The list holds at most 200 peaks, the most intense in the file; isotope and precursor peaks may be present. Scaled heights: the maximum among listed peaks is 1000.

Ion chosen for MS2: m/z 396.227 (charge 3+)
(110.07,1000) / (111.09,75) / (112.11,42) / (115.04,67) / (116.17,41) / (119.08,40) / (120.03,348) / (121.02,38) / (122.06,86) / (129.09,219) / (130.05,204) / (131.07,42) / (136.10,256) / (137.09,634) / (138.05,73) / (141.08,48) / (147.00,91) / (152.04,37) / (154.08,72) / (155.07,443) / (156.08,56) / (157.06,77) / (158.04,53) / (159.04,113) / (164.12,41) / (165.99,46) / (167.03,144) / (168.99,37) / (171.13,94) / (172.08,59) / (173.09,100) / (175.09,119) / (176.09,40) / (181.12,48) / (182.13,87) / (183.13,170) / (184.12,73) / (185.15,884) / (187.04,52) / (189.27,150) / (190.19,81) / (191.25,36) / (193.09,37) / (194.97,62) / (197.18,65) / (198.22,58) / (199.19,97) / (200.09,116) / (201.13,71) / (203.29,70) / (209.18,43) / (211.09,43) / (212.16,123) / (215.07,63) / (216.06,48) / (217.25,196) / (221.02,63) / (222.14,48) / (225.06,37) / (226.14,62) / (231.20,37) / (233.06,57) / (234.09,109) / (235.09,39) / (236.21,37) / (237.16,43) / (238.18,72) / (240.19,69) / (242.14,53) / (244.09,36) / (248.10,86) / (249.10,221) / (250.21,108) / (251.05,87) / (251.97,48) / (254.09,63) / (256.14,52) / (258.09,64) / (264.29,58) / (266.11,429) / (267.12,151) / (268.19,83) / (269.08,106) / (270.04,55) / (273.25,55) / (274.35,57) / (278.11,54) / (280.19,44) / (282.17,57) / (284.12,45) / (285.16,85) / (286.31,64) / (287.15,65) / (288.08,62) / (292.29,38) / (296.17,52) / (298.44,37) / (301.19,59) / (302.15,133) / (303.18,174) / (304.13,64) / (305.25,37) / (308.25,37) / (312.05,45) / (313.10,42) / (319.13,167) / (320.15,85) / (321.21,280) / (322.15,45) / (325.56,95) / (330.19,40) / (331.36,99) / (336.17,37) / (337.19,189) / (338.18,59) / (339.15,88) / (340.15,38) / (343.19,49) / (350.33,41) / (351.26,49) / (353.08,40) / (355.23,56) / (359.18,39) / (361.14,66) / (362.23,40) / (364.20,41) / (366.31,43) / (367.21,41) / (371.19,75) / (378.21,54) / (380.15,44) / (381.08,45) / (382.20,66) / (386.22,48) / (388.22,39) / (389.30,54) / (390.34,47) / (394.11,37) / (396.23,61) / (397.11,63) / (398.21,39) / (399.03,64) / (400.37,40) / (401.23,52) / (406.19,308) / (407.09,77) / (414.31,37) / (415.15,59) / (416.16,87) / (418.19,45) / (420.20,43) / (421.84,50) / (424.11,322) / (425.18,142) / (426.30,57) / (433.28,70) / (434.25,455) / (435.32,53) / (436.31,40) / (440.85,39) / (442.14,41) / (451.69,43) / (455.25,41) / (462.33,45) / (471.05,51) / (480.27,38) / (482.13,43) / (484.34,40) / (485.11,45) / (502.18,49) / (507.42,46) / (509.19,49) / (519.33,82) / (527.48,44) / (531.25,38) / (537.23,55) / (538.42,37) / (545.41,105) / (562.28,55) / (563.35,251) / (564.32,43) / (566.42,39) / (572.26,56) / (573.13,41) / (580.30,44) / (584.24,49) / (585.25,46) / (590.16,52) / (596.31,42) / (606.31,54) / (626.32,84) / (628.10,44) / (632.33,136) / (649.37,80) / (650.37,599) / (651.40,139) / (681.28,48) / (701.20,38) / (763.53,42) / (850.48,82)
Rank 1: HQASISELK(+8)R(+10) (confidence 99%)
PTMs: a heavy SILAC label on K9 and a heavy SILAC label on R10
Formula: C37[13C]12H85N11[15N]6O16
Explained intensity: 32%
Bonds covered: 8 of 9
Protein match: Band 4.1-like protein 2 (EPB41L2, O43491)
Stretches of unproven order: H1-Q2
Annotated peaks: 110.07: immonium H, 185.15: y1, 248.10: b2-H2O, 249.10: b2-NH3, 266.11: b2, 269.08: b5 2+, 303.18: y2-H2O, 319.13: b3-H2O, 321.21: y2, 337.19: b3, 406.19: b4-H2O, 407.09: b4-H2O iso1, 424.11: b4, 434.25: y3, 435.32: y3 iso1, 537.23: b5, 563.35: y4, 564.32: y4 iso1, 650.37: y5, 651.40: y5 iso1, 850.48: y7

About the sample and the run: Taxon: Homo sapiens. Instrument: Orbitrap Fusion. Fragment masses are of low resolution, good to about 0.5 m/z.